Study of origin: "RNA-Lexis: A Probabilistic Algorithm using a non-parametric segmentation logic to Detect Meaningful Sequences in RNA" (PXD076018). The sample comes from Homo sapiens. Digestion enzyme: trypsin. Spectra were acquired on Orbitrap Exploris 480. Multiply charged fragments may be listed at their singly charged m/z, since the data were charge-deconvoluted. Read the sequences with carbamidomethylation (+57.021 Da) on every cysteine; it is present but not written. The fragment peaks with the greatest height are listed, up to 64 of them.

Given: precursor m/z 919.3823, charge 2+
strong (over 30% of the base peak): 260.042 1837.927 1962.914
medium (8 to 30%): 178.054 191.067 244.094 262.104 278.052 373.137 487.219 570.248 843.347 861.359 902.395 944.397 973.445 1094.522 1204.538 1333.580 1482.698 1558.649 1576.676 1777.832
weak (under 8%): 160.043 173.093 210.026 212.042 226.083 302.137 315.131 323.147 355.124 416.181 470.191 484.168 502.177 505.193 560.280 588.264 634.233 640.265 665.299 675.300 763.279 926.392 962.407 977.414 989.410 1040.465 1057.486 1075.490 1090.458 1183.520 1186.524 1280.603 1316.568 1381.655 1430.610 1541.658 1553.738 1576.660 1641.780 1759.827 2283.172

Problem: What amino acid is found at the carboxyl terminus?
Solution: The residue is aspartate (D).

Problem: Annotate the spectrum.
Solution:
  191.067 y2 +GD
  262.104 y3 +A
  505.193 y5 +NE
  634.233 y6 +E
  763.279 y7 +E
  977.414 y9 +TL
  173.093 b2 +TA
  302.137 b3 +E
  416.181 b4 +N
  487.219 b5 +A
  588.264 b6 +T
  675.300 b7 +S
  861.359 b9 +GE
  962.407 b10 +T
  1075.490 b11 +L
  1204.538 b12 +E
  1333.580 b13 +E
  1576.660 b15 +NE
  244.094 y3-H2O
  373.137 y4-H2O
  470.191 b5-NH3
  570.248 b6-H2O
  843.347 b9-H2O
  944.397 b10-H2O
  1057.486 b11-H2O
  1186.524 b12-H2O
  1316.568 b13-NH3
  1430.610 b14-NH3
  1558.649 b15-H2O
  315.131 internal AEN
  502.177 internal EENE

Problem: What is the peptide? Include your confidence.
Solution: {"TAENATSGETLEENEAGD": "very strong, 99%"}

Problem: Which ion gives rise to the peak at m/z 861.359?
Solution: Peak m/z 861.359 -> b9: the first 9 residues (TAENATSGE), charge 1+.

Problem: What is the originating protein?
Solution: Proliferation-associated protein 2G4 (PA2G4, Q9UQ80), residues 377 to 394.

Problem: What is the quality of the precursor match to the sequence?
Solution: Compared with the calculated m/z (919.3821), the error amounts to +0.2 ppm.

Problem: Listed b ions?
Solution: b2, b3, b4, b5, b6, b7, b9, b10, b11, b12, b13 and b15.